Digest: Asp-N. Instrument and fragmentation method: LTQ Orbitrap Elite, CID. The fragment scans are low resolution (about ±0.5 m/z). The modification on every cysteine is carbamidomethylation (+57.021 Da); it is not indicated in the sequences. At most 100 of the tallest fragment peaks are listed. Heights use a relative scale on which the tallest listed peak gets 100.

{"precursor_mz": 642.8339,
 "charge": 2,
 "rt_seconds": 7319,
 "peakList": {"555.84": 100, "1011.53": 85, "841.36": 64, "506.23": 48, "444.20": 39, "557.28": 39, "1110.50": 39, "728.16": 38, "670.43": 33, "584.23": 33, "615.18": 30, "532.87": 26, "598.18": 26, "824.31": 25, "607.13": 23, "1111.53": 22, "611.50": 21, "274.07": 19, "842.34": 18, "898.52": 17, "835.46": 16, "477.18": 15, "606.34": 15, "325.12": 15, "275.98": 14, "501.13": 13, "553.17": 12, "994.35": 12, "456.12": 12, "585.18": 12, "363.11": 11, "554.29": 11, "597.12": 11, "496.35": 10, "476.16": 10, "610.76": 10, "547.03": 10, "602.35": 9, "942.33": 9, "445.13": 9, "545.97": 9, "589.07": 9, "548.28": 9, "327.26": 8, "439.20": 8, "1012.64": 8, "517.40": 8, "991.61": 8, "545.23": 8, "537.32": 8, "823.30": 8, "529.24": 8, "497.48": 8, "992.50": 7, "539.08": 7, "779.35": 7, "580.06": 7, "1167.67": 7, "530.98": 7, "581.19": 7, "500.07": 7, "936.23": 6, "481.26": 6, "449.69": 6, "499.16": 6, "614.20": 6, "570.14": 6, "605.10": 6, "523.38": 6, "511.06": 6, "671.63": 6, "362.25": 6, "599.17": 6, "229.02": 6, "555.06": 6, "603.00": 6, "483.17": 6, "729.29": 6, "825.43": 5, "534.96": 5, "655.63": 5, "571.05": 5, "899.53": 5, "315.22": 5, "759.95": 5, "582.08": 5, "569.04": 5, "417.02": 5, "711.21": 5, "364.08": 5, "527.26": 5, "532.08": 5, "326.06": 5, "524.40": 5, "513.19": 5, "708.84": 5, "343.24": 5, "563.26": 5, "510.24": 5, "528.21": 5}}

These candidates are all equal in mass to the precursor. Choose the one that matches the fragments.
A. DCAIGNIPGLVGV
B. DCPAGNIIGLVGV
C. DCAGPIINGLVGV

B

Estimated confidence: almost certain
What each peak is:
  1011.53 b10
  841.36 b8 or y9
  444.20 y5
  557.28 y6
  1110.50 b11
  728.16 b7
  670.43 y7
  615.18 b6
  598.18 b6-NH3
  824.31 b8-NH3
  1111.53 b11 iso1
  274.07 y3
  275.98 b2
  501.13 b5
  994.35 b10-NH3
  597.12 b6-H2O
  445.13 y5 iso1
  1012.64 b10 iso1
  823.30 b8-H2O
  1167.67 b12
  599.17 b6-NH3 iso1
  483.17 b5-H2O
  729.29 b7 iso1
  825.43 b8-NH3 iso1
  711.21 b7-NH3